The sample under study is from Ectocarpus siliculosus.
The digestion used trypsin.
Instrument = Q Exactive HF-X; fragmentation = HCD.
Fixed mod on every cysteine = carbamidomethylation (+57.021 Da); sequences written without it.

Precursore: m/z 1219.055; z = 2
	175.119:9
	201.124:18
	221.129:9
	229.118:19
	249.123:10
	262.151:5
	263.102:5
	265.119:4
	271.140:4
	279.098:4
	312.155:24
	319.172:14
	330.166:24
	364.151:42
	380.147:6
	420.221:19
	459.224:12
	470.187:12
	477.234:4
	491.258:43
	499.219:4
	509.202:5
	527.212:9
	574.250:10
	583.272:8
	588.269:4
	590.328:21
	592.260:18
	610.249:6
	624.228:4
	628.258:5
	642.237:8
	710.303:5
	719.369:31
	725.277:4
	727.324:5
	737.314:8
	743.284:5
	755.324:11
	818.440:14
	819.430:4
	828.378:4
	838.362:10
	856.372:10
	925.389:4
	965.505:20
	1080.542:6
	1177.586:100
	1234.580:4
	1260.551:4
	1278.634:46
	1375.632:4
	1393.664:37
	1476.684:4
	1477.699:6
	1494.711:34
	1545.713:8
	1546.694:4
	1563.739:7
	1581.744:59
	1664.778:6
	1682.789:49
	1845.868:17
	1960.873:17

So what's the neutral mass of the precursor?
A neutral mass of 2436.095 Da follows from (m/z − 1.00728) × 2.

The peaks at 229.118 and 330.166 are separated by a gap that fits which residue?
Peak-to-peak difference 101.048; matches threonine (T), residue mass 101.048.

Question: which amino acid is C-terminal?
R, that is, arginine.

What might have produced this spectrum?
{"DITFDYTSTDTPDFVEVATGSR": "99%"}

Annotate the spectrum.
* 175.119 = y1
* 201.124 = a2
* 221.129 = int. TF-CO
* 229.118 = b2
* 249.123 = int. TF
* 262.151 = y2
* 263.102 = int. FD
* 265.119 = int. YT
* 279.098 = int. DY
* 312.155 = b3-H2O
* 319.172 = y3
* 330.166 = b3
* 364.151 = int. TFD
* 380.147 = int. DYT
* 420.221 = y4
* 459.224 = b4-H2O
* 477.234 = b4
* 491.258 = y5
* 527.212 = int. TFDY
* 574.250 = b5-H2O
* 588.269 = int. PDFVE
* 590.328 = y6
* 592.260 = b5
* 719.369 = y7
* 737.314 = b6-H2O
* 755.324 = b6
* 818.440 = y8
* 828.378 = a7
* 838.362 = b7-H2O
* 856.372 = b7
* 925.389 = b8-H2O
* 965.505 = y9
* 1080.542 = y10
* 1177.586 = y11
* 1278.634 = y12
* 1393.664 = y13
* 1494.711 = y14
* 1563.739 = y15-H2O
* 1581.744 = y15
* 1664.778 = y16-H2O
* 1682.789 = y16
* 1845.868 = y17
* 1960.873 = y18

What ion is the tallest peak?
m/z 1177.586, ion y11, the last 11 residues (PDFVEVATGSR), charge 1+.

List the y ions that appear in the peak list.
y1, y2, y3, y4, y5, y6, y7, y8, y9, y10, y11, y12, y13, y14, y15, y16, y17 and y18.

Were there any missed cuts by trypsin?
Missed cleavages: none.

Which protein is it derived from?
Ribulose bisphosphate carboxylase large chain (rbcL, P24313), residues 467 to 488.